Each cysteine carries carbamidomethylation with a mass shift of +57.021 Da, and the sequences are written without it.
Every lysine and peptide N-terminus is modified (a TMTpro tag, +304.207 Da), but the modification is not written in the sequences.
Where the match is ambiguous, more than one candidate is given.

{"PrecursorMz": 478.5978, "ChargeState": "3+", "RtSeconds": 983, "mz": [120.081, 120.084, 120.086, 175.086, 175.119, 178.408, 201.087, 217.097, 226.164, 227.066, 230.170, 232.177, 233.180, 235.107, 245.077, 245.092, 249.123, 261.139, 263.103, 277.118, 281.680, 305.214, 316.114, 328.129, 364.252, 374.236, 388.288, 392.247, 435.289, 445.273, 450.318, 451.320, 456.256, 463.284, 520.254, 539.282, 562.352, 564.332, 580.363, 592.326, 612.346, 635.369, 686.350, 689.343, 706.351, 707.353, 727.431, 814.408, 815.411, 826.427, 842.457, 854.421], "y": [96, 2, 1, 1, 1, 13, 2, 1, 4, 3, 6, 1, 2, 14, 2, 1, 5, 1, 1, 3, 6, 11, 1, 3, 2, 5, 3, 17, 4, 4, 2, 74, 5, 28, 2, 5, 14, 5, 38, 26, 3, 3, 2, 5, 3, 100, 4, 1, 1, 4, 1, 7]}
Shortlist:
#1 SAEDFEK, probability 99%
Modified residues: only the fixed ones | Molecular formula: C51[13C]14H102N10[15N]4O21 | Monoisotopic mass: 1432.7695 Da | Precursor mass error: +1.4 ppm | Explained intensity: 87% | Bond coverage: 6 of 6 | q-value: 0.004 | Neutral mass: 1432.772 Da | Peptide ends: one end was not made by the enzyme
Ion assignments:
  451.320 y1
  226.164 y1(2+)
  580.363 y2
  727.431 y3
  842.457 y4
  392.247 b1
  463.284 b2
  592.326 b3
  707.353 b4
  854.421 b5
  562.352 y2-H2O
  281.680 y2-H2O(2+)
  445.273 b2-H2O
  689.343 b4-H2O
  364.252 a1
  435.289 a2
  564.332 a3
  826.427 a5
  201.087 int AE
  227.066 int ED-H2O
  235.107 int DF-CO
  245.077 int ED
  249.123 int FE-CO
  263.103 int DF
  277.118 int FE
  316.114 int AED
  120.081 F immonium
  305.214 whole tag

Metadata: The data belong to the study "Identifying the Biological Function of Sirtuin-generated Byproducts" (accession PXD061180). Organism(s): Homo sapiens. Experimental condition: strain: HCT116; material: cell lysate; extract: soluble fraction after 48-58 °C heat gradient; multiplexed treatments: water control, O-acetyl-ADP-ribose, ADP-ribose, nicotinamide, NAD, AMP (1 mM each). The proteins underwent trypsin digestion. Acquisition details: instrument Orbitrap Fusion Lumos, fragmentation HCD.